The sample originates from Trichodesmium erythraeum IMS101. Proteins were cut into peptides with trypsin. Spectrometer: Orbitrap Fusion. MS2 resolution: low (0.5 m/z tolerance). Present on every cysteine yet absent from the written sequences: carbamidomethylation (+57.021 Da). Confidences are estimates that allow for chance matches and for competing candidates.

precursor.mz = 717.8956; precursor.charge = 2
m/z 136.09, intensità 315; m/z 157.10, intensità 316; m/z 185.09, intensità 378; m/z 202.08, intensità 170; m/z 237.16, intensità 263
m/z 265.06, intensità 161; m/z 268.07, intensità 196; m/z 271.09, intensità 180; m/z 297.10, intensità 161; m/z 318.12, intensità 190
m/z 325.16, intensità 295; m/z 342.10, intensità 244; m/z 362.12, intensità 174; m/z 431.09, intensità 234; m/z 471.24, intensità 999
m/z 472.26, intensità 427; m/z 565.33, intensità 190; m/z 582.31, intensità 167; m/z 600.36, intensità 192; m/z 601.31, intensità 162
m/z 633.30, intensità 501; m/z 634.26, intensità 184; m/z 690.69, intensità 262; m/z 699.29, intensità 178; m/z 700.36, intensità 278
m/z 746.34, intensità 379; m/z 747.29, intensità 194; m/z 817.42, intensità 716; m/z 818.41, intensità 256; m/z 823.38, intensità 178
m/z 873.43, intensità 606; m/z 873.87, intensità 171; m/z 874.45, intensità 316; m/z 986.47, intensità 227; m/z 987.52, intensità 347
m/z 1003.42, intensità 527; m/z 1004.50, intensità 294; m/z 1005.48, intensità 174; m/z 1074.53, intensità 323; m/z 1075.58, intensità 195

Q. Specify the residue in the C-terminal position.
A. Lysine, symbol K.

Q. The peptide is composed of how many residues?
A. 13 residues long.

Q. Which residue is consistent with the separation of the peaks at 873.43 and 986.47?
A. The gap amounts to 113.04; the matching residue is leucine or isoleucine (L/I) at residue mass 113.08.

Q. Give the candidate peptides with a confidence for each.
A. IATYLSSVEPNLK
P(correct): 99%

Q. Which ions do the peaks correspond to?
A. 471.24 y4; 600.36 y5; 699.29 y6; 873.43 y8; 986.47 y9; 185.09 b2; 582.31 y5-H2O; 268.07 b3-H2O; 431.09 b4-H2O; 817.42 b8-H2O; 157.10 a2; 136.09 Y immonium; 472.26 y4 iso1; 818.41 b8-H2O iso1

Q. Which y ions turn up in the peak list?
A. y4, y5, y6, y8 and y9.

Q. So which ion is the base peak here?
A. m/z 471.24 represents y4, namely the last 4 residues (PNLK), charge 1+.

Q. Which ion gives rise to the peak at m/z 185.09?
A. The ion b2 gives the peak at m/z 185.09; it corresponds to the first 2 residues (IA), charge 1+.

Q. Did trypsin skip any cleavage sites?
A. The peptide contains none.